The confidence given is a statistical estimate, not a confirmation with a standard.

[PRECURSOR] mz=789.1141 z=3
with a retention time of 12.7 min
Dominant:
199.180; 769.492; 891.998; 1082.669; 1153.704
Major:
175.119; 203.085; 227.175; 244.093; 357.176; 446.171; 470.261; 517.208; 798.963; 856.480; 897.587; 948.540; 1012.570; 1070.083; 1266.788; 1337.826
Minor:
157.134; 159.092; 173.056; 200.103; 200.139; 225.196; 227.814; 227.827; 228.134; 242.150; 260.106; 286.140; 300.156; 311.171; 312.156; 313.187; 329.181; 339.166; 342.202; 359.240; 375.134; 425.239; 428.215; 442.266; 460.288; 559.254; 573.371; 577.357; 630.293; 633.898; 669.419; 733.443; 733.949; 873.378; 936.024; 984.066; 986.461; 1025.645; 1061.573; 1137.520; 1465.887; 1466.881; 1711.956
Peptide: LLDGALADMQAIAGQKPVLTLAR
Match confidence: very strong
Molecular formula: C104H181N29O31S
Theoretical neutral mass: 2364.3199 Da
Precursor error: +0.2 ppm
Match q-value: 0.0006
Peak assignments: [(199.180, "a2"), (1153.704, "y11"), (1082.669, "y10"), (769.492, "y7"), (891.998, "y17++"), (357.176, "int. LDGA"), (244.093, "int. DGA"), (948.540, "y18++"), (1070.083, "y21++"), (1337.826, "y13"), (1266.788, "y12"), (227.175, "b2"), (856.480, "y16++"), (897.587, "y8"), (470.261, "b5"), (1012.570, "y20++"), (798.963, "y15++"), (175.119, "y1"), (446.171, "int. ADMQ"), (1025.645, "y9"), (669.419, "y13++"), (442.266, "a5"), (633.898, "y12++"), (342.202, "b3"), (1061.573, "y21-NH3++"), (733.949, "y14++ M+1"), (984.066, "y19++"), (1466.881, "y14 M+1"), (242.150, "int. GAL"), (733.443, "y14++"), (460.288, "y4"), (1465.887, "y14"), (173.056, "int. DG"), (286.140, "int. LDG"), (573.371, "y5"), (300.156, "int. LAD"), (1711.956, "y16"), (577.357, "y11++"), (260.106, "int. MQ"), (313.187, "int. QAI"), (375.134, "int. DMQ"), (200.103, "int. QA"), (359.240, "y3")]

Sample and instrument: Protease for the digest: trypsin. The spectra were recorded on Orbitrap Exploris 240.